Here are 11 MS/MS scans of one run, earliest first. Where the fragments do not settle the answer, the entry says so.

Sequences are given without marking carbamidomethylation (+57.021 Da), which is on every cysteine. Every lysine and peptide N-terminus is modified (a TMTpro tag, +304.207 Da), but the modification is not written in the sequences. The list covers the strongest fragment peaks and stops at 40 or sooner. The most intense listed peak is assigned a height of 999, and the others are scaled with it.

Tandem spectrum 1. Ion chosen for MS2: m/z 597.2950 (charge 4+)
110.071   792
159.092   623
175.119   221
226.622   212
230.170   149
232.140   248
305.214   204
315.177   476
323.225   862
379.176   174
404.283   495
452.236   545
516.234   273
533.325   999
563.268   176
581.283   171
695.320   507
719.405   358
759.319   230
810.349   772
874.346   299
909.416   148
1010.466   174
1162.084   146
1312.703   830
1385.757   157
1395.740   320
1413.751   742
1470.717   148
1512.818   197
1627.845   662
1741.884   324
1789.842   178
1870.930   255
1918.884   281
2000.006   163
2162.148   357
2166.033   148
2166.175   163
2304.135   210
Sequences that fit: unknown

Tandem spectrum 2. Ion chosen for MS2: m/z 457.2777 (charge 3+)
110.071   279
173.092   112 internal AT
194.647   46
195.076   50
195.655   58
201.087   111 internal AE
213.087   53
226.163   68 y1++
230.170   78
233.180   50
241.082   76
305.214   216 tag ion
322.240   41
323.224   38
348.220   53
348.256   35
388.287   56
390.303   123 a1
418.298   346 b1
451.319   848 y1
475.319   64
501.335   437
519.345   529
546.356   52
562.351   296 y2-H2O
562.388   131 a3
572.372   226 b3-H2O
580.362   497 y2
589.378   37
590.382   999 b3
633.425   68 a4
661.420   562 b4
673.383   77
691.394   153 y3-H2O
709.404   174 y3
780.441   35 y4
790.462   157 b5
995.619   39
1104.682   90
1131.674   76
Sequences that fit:
1. LATAEEK - 0.55
2. other - 0.45

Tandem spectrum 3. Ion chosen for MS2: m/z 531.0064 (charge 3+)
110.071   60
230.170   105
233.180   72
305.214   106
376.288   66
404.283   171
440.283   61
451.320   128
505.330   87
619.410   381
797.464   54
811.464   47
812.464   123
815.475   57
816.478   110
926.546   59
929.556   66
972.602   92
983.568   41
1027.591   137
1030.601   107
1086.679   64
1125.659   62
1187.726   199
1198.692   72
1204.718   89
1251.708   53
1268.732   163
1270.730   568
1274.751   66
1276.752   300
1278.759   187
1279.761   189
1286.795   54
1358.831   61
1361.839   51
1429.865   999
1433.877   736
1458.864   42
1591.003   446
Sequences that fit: no peptide assigned

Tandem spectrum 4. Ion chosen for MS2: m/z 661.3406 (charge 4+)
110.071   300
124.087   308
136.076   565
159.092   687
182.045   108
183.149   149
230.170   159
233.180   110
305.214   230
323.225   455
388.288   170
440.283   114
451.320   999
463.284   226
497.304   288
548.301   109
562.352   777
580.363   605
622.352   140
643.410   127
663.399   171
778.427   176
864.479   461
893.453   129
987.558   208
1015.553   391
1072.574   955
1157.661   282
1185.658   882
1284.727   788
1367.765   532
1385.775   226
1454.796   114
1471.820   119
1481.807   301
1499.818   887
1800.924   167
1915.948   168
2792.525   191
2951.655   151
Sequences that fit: unassigned

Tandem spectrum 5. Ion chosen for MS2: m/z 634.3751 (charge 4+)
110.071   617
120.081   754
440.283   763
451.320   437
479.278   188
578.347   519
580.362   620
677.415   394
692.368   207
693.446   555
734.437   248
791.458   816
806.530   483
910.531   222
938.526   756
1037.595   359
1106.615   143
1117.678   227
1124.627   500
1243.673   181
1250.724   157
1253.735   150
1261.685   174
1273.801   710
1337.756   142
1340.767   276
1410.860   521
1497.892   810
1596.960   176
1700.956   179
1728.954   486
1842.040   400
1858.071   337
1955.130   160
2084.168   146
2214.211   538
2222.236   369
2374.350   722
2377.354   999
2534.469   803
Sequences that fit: unknown

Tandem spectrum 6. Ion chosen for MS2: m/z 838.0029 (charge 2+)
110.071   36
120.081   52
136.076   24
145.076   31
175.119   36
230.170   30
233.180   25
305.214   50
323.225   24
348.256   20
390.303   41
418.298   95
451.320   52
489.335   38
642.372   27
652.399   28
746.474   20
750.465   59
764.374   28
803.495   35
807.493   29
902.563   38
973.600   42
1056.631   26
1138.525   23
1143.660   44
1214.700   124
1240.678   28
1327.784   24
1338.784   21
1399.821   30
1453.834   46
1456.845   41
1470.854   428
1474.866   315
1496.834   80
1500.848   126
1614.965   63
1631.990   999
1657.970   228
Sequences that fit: no peptide assigned

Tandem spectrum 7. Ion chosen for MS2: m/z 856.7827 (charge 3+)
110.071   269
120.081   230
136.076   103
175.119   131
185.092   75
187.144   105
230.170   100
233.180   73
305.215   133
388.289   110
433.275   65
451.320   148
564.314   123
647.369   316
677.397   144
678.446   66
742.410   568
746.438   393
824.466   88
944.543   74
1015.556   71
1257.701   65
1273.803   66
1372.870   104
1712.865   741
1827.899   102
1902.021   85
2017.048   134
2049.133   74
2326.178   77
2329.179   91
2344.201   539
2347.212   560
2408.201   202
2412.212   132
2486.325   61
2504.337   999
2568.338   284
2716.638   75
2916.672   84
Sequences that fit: unassigned

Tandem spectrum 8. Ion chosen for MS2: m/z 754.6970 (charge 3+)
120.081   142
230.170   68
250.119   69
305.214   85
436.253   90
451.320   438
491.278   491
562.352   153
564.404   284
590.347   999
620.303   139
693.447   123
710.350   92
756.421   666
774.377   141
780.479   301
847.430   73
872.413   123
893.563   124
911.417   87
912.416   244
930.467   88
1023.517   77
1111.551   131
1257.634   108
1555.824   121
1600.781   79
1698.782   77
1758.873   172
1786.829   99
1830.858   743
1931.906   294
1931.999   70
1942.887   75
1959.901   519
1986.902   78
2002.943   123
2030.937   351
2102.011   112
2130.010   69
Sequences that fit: unknown

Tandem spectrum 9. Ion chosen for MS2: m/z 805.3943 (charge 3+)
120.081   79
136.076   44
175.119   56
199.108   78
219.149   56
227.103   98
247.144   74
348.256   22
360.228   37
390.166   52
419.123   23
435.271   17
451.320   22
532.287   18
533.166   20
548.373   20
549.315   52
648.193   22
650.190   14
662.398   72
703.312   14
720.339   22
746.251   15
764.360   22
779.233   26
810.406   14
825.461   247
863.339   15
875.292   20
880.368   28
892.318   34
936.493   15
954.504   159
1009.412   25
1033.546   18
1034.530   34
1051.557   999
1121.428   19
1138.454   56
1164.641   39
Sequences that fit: unknown

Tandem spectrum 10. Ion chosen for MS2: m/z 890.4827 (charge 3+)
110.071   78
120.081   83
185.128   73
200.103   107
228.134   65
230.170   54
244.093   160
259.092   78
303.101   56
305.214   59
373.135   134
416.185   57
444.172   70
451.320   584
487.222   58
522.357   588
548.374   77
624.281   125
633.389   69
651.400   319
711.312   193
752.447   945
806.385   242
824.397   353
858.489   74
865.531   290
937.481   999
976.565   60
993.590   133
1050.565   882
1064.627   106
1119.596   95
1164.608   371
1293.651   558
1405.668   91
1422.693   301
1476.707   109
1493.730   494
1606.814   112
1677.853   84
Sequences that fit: unassigned

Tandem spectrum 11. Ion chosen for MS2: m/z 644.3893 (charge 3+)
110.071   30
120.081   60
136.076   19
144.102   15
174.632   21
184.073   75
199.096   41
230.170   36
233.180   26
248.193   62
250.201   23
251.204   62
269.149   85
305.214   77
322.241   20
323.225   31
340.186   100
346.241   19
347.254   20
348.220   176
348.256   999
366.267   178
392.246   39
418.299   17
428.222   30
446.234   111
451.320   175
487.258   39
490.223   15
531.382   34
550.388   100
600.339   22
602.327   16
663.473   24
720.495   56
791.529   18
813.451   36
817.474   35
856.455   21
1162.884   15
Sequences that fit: no reliable match

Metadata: Species of origin: Rattus norvegicus. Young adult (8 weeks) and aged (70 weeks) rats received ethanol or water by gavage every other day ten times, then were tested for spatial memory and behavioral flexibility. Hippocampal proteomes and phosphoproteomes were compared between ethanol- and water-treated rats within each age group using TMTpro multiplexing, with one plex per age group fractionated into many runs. Proteins were cut into peptides with trypsin. The instrument in this experiment was Q Exactive HF.